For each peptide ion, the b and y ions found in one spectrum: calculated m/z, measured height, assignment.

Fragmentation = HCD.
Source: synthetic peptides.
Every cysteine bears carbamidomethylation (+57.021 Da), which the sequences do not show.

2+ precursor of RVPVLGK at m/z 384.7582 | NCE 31
- 147.113/68 = y1
- 204.134/100 = y2
- 226.653/1 = b4(2+)
- 256.177/12 = b2
- 283.195/2 = b5(2+)
- 311.705/2 = b6(2+)
- 317.218/28 = y3
- 353.230/1 = b3
- 416.287/2 = y4
- 452.298/77 = b4
- 513.340/9 = y5
- 565.382/83 = b5
- 612.408/3 = y6
- 622.404/54 = b6

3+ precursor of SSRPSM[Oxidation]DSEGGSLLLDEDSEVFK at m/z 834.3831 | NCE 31
- 147.113/20 = y1
- 175.071/2 = b2
- 197.128/64 = y3(2+)
- 294.181/36 = y2
- 331.172/15 = b3
- 389.163/2 = b7(2+)
- 393.250/21 = y3
- 432.679/4 = b8(2+)
- 497.201/20 = b9(2+)
- 515.257/4 = b5
- 522.292/11 = y4
- 525.711/14 = b10(2+)
- 541.256/8 = y9(2+)
- 554.222/18 = b11(2+)
- 597.738/46 = b12(2+)
- 597.798/9 = y10(2+)
- 609.324/30 = y5
- 654.280/12 = b13(2+)
- 662.293/8 = b6
- 710.822/8 = b14(2+)
- 724.351/27 = y6
- 754.878/2 = y14(2+)
- 777.320/6 = b7
- 819.399/3 = y15(2+)
- 853.394/31 = y7
- 864.352/4 = b8
- 920.428/4 = y17(2+)
- 968.421/100 = y8
- 990.429/5 = b19(2+)
- 993.394/18 = b9
- 1050.416/9 = b10
- 1081.505/86 = y9
- 1107.437/7 = b11
- 1178.018/3 = b22(2+)
- 1194.469/22 = b12
- 1194.589/40 = y10
- 1207.555/1 = y22(2+)
- 1307.553/39 = b13
- 1307.673/14 = y11
- 1394.705/1 = y12
- 1420.637/6 = b14
- 1508.748/6 = y14

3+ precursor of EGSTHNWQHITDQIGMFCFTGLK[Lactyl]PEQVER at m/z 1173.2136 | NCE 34
- 175.119/44 = y1
- 512.210/8 = b5
- 531.289/13 = y4
- 539.228/17 = b9(2+)
- 646.294/7 = b11(2+)
- 703.808/19 = b12(2+)
- 757.384/100 = y6
- 767.837/37 = b13(2+)
- 812.332/7 = b7
- 852.890/22 = b15(2+)
- 918.410/12 = b16(2+)
- 940.391/20 = b8
- 957.500/47 = y7
- 1077.450/15 = b9
- 1127.605/47 = y9
- 1190.534/17 = b10
- 1228.653/36 = y10
- 1375.722/26 = y11
- 1572.245/10 = y25(2+)

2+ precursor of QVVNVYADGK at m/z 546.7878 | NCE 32
- 147.113/28 = y1
- 204.134/80 = y2
- 228.134/23 = b2
- 319.161/37 = y3
- 327.203/7 = b3
- 383.690/2 = y7(2+)
- 390.198/32 = y4
- 441.246/3 = b4
- 540.314/2 = b5
- 553.262/59 = y5
- 652.330/24 = y6
- 766.373/41 = y7
- 774.414/100 = b7
- 865.441/56 = y8
- 889.441/1 = b8
- 964.510/7 = y9

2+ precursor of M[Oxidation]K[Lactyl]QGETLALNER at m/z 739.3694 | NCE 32
- 175.119/100 = y1
- 348.159/33 = b2
- 382.168/16 = b6(2+)
- 418.204/20 = y3
- 473.254/1 = y8(2+)
- 476.217/17 = b3
- 602.326/14 = y5
- 662.281/3 = b5
- 715.410/9 = y6
- 763.329/8 = b6
- 816.457/13 = y7
- 945.500/9 = y8
- 1002.521/43 = y9
- 1060.534/2 = b9
- 1130.580/25 = y10
- 1330.696/1 = y11

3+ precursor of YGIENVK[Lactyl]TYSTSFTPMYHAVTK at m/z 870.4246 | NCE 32
- 147.113/40 = y1
- 221.092/34 = b2
- 248.160/15 = y2
- 347.229/9 = y3
- 418.266/10 = y4
- 463.219/35 = b4
- 473.744/25 = y8(2+)
- 489.251/37 = b8(2+)
- 524.268/11 = y9(2+)
- 555.325/28 = y5
- 597.802/20 = y10(2+)
- 676.330/10 = b6
- 718.388/11 = y6
- 735.358/6 = y13(2+)
- 816.890/2 = y14(2+)
- 832.396/16 = b14(2+)
- 849.429/39 = y7
- 867.414/5 = y15(2+)
- 876.446/7 = b7
- 946.482/100 = y8
- 967.472/8 = y16(2+)
- 1017.006/12 = y17(2+)
- 1047.529/39 = y9
- 1074.027/5 = y18(2+)
- 1138.549/1 = y19(2+)
- 1140.557/4 = b9
- 1194.598/27 = y10
- 1223.602/1 = y21(2+)
- 1227.589/6 = b10
- 1281.630/28 = y11
- 1382.677/15 = y12
- 1415.669/1 = b12
- 1469.709/5 = y13
- 1562.737/5 = b13
- 1632.773/8 = y14
- 1733.820/11 = y15
- 1933.936/3 = y16